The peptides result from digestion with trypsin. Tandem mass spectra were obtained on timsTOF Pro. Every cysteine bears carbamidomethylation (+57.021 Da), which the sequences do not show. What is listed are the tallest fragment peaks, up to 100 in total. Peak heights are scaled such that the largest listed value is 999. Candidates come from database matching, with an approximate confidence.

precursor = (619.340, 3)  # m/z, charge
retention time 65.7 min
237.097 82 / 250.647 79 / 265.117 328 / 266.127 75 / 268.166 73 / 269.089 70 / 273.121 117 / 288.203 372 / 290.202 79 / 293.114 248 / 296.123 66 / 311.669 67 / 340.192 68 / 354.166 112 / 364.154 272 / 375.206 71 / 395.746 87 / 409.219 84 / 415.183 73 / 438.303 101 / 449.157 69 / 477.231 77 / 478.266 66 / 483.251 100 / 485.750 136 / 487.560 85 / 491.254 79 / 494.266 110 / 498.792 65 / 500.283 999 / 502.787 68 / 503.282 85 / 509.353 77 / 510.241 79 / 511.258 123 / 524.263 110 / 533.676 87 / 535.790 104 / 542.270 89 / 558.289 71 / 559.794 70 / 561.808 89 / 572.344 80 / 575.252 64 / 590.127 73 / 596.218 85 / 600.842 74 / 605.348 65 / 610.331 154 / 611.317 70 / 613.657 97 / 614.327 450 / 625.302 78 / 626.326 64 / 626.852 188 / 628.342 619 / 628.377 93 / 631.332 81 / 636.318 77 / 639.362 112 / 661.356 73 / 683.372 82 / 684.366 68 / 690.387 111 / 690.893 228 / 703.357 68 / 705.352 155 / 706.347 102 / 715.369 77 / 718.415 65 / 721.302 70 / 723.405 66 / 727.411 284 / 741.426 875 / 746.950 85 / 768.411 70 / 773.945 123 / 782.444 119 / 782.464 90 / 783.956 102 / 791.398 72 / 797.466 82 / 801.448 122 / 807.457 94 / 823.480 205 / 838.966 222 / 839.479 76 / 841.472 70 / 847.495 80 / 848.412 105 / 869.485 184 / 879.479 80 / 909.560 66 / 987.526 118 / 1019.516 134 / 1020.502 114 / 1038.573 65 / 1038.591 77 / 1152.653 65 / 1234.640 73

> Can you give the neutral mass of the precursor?
Computed: 1854.998 Da. Method: (m/z − 1.00728) × 3.

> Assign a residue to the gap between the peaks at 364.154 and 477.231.
The match is leucine or isoleucine (L/I): gap 113.077, residue mass 113.084.

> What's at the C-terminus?
That is arginine (R).

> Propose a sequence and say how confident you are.
YEALKPVWQIQPDLR
Confidence in the match: secure, 99%
Close rivals: none in contention

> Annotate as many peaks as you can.
288.203 -> y2 +LR | 500.283 -> y4 +PD | 250.647 -> y4 2+ | 628.342 -> y5 +Q | 741.426 -> y6 +I | 869.485 -> y7 +Q | 690.387 -> y11 2+ | 746.950 -> y12 2+ +L | 782.464 -> y13 2+ +A | 293.114 -> b2 +YE | 364.154 -> b3 +A | 477.231 -> b4 +L | 801.448 -> b7 +KPV | 987.526 -> b8 +W | 494.266 -> b8 2+ | 558.289 -> b9 2+ +Q | 483.251 -> y4-NH3 | 610.331 -> y5-H2O | 611.317 -> y5-NH3 | 723.405 -> y6-H2O | 1234.640 -> y10-NH3 | 773.945 -> y13-NH3 2+ | 684.366 -> b6-H2O | 485.750 -> b8-NH3 2+ | 265.117 -> a2 | 613.657 -> parent-NH3 3+

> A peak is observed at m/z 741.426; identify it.
Identity of m/z 741.426: y6 - the last 6 residues (IQPDLR), charge 1+.

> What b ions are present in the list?
b2, b3, b4, b7, b8 and b9.

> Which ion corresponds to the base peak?
m/z 500.283 corresponds to y4, i.e. the last 4 residues (PDLR), charge 1+.

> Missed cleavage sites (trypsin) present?
There are none.